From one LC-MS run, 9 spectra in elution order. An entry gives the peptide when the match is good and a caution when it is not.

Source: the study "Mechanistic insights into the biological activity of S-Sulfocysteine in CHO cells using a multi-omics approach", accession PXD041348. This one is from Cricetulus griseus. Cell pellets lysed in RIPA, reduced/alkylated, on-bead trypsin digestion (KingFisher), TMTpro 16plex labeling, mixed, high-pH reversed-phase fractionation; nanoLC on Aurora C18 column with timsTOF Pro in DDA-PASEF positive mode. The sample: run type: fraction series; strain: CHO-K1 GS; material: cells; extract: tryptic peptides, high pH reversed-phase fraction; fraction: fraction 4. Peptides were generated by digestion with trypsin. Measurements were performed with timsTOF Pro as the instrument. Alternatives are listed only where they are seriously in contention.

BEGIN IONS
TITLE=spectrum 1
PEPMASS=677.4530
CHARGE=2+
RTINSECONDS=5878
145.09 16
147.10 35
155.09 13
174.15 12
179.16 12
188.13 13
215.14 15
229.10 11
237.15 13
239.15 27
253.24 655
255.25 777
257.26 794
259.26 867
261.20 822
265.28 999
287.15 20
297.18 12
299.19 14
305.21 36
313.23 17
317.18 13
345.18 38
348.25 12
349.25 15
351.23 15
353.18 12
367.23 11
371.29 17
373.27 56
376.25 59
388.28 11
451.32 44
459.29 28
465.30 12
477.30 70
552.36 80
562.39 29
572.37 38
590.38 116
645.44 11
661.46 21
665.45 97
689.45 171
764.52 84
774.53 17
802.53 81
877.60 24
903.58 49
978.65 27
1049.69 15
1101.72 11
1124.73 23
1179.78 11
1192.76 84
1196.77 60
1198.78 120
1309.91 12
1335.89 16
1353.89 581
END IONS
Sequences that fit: {"(+304.21)-ATIVLTK(+304.21)": "90%"}
Peak annotations:
  305.21 whole tag
  348.25 a1
  376.25 b1
  451.32 y1
  459.29 b2-H2O
  477.30 b2
  552.36 y2
  562.39 a3
  572.37 b3-H2O
  590.38 b3
  661.46 a4
  665.45 y3
  689.45 b4
  764.52 y4
  802.53 b5
  877.60 y5
  903.58 b6
  978.65 y6
  1353.89 precursor

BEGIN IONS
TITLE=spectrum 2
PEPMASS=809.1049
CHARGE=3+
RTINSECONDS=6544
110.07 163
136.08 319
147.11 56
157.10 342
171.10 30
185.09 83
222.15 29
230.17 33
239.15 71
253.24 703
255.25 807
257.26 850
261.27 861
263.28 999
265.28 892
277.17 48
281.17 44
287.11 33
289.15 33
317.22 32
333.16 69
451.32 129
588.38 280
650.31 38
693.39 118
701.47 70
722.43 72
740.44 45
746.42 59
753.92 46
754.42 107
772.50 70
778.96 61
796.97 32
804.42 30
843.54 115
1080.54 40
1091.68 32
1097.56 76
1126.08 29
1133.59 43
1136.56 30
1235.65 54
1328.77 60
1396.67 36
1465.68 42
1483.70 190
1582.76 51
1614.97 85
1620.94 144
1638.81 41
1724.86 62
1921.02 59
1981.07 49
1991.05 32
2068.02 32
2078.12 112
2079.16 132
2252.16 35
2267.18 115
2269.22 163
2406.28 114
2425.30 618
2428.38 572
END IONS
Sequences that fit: {"(+304.21)-SPYPSFNPSSDVAALHK(+304.21)": "85%"}
Peak annotations:
  110.07 imm. H
  136.08 imm. Y
  451.32 y1
  588.38 y2
  701.47 y3
  772.50 y4
  843.54 y5
  1080.54 b7-NH3
  1097.56 b7
  1328.77 y10
  1465.68 b11-H2O
  1483.70 b11
  1582.76 b12
  1724.86 b14
  2425.30 precursor

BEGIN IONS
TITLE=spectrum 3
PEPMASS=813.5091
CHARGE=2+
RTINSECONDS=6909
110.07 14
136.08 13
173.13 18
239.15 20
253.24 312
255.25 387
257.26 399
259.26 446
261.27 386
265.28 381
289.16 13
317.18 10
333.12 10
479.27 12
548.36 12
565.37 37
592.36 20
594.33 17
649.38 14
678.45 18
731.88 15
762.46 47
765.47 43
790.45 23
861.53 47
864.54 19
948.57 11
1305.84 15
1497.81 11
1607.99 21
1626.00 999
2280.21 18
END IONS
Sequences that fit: {"(+304.21)-SSLGLVSLGGK(+304.21)": "90%"}
Peak annotations:
  479.27 b2
  565.37 y3
  592.36 b3
  649.38 b4
  678.45 y4
  762.46 b5
  765.47 y5
  861.53 b6
  864.54 y6
  948.57 b7
  1626.00 precursor

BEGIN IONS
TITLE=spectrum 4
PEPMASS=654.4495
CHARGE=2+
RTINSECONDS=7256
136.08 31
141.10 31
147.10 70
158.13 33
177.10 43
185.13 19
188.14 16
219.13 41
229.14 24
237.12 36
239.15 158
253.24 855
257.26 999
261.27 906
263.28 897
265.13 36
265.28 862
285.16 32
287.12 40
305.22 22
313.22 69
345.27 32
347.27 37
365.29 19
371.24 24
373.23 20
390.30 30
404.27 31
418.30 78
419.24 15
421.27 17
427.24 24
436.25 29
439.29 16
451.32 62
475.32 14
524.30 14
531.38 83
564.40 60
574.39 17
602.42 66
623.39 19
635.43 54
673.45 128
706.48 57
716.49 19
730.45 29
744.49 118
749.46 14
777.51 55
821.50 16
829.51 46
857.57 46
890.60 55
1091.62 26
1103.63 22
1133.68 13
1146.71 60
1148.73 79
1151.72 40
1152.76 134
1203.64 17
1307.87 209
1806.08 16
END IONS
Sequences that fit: {"(+304.21)-LLAAALK(+304.21)": "85%"}
Peak annotations:
  390.30 a1
  418.30 b1
  451.32 y1
  531.38 b2
  564.40 y2
  602.42 b3
  635.43 y3
  673.45 b4
  706.48 y4
  744.49 b5
  777.51 y5
  857.57 b6
  890.60 y6

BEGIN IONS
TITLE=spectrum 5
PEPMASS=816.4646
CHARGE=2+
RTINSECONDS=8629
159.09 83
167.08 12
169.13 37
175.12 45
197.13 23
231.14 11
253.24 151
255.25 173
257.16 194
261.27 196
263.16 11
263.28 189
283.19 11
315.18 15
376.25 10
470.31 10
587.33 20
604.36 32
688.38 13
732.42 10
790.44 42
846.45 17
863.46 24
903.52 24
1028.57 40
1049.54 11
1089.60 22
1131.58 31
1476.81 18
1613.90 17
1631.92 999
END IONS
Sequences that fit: {"(+304.21)-AIDQMWLPVVR": "95%"}
Peak annotations:
  159.09 imm. W
  175.12 y1
  376.25 b1
  470.31 y4
  604.36 b3
  732.42 b4
  863.46 b5
  1028.57 y8
  1049.54 b6
  1631.92 precursor

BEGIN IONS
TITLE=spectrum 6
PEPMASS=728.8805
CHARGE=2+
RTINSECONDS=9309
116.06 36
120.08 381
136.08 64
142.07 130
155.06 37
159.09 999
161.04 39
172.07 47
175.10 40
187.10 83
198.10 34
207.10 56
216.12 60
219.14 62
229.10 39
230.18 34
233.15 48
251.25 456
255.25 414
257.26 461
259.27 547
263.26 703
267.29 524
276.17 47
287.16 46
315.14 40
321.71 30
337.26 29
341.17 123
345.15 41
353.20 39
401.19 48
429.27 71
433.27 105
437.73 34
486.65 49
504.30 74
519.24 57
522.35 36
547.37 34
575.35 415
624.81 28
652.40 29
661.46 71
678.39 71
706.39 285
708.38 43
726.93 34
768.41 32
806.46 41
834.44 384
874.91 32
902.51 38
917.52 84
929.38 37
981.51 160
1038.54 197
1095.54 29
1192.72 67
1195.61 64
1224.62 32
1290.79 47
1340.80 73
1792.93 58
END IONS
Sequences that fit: {"(+304.21)-QAAMQFGWTL": "99%"}
Peak annotations:
  120.08 imm. F
  159.09 imm. W
  233.15 y2
  345.15 internal-GWT
  433.27 b1
  504.30 b2
  575.35 b3
  678.39 a4
  706.39 b4
  834.44 b5
  981.51 b6
  1038.54 b7
  1224.62 b8

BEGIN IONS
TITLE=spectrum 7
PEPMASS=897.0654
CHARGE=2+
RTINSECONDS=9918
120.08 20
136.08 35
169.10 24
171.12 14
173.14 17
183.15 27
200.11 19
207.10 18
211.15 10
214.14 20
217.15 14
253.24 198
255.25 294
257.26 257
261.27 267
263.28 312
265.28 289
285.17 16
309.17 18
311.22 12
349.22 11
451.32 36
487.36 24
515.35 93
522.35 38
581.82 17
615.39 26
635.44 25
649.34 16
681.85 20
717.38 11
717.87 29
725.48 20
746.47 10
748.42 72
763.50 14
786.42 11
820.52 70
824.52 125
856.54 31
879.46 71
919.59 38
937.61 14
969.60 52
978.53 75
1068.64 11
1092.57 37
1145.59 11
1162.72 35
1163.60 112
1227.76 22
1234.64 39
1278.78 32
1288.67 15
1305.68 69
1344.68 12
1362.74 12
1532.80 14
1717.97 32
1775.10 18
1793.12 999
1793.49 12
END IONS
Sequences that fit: {"(+304.21)-PLPIMLPIYK(+304.21)": "75%"}
Peak annotations:
  136.08 imm. Y
  451.32 y1
  487.36 a2
  515.35 b2
  725.48 b4
  824.52 y4
  856.54 b5
  937.61 y5
  969.60 b6
  1068.64 y6
  1278.78 y8
  1793.12 precursor

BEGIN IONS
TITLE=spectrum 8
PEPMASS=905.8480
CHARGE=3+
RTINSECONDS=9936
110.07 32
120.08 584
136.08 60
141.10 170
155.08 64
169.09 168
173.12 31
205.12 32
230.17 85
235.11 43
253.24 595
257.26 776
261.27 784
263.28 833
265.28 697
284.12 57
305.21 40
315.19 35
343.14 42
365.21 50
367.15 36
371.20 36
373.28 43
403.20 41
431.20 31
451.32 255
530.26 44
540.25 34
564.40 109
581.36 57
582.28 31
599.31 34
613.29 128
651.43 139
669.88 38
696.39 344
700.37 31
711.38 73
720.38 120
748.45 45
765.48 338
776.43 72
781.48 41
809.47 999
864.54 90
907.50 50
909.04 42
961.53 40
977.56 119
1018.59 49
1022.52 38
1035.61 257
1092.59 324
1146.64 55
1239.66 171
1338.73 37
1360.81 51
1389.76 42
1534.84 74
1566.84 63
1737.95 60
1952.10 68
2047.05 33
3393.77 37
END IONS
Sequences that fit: {"(+304.21)-YIDIPADFVTLQGNVNSIK(+304.21)": "99%"}
Peak annotations:
  120.08 imm. F
  136.08 imm. Y
  284.12 internal-PAD
  451.32 y1
  530.26 internal-PADFV
  564.40 y2
  581.36 b2
  651.43 y3
  696.39 b3
  748.45 y4-NH3
  765.48 y4
  809.47 b4
  864.54 y5
  977.56 b6
  1018.59 y7-NH3
  1035.61 y7
  1092.59 b7
  1146.64 y8-NH3
  1239.66 b8
  1338.73 b9
  1534.84 b11-H2O
  1737.95 b13
  2047.05 b16-H2O

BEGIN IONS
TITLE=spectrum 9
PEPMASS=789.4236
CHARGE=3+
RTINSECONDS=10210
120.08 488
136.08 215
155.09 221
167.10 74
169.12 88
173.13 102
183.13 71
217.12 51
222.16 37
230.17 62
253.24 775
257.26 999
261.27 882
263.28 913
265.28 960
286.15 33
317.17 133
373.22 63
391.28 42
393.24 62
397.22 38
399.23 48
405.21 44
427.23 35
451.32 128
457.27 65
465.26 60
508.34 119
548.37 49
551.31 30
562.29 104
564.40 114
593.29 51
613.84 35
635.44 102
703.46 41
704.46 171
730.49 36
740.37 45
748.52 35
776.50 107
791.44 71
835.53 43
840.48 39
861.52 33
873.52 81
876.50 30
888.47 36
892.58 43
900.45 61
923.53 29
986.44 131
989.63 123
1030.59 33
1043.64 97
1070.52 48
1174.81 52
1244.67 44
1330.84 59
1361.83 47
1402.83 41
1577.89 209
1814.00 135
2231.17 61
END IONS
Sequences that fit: {"(+304.21)-C(+57.02)QFMDMLFPGSIALK(+304.21)": "90%"}
Peak annotations:
  120.08 imm. F
  451.32 y1
  564.40 y2
  593.29 b2
  635.44 y3
  740.37 b3
  748.52 y4
  892.58 y6
  986.44 b5
  989.63 y7